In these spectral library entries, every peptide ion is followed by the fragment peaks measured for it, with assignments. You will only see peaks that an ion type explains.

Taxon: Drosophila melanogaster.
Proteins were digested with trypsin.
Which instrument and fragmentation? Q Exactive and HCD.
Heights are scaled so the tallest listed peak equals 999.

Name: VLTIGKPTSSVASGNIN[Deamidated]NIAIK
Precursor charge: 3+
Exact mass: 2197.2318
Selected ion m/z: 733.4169
  129.102,589 (y1-H2O)
  130.086,224 (y1-NH3)
  147.113,418 (y1)
  185.165,999 (a2)
  213.160,666 (b2)
  259.105,113 (int SGN)
  260.197,169 (y2)
  296.196,264 (b3-H2O)
  314.208,331 (b3)
  331.236,243 (y3)
  343.160,142 (int NIN[Deamidated])
  409.279,98 (b4-H2O)
  414.198,160 (int N[Deamidated]NIA)
  444.315,135 (y4)
  558.362,249 (y5)
  673.394,639 (y6)
  786.475,186 (y7)
  900.519,112 (y8)
  957.538,214 (y9)
  966.564,166 (b10-H2O)
  984.575,189 (b10)
  1044.570,284 (y10)
  1115.606,166 (y11)
//
Chance of being right: 90%
Competing matches: VLTIGKPTSSVASGNINN[Deamidated]IAIK (prob. 5%)

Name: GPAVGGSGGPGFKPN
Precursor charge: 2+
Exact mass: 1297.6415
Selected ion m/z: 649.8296
  120.081,352 (Imm-F)
  127.087,295 (a2)
  155.082,618 (b2)
  198.124,101 (a3)
  212.103,96 (y2-H2O)
  213.087,96 (y2-NH3)
  226.119,999 (b3)
  230.114,498 (y2)
  358.210,149 (y3)
  430.247,211 (int PGFK)
  659.353,112 (y6)
  917.447,105 (y10)
  974.472,415 (y11)
  1073.542,101 (y12)
//
Chance of being right: 99%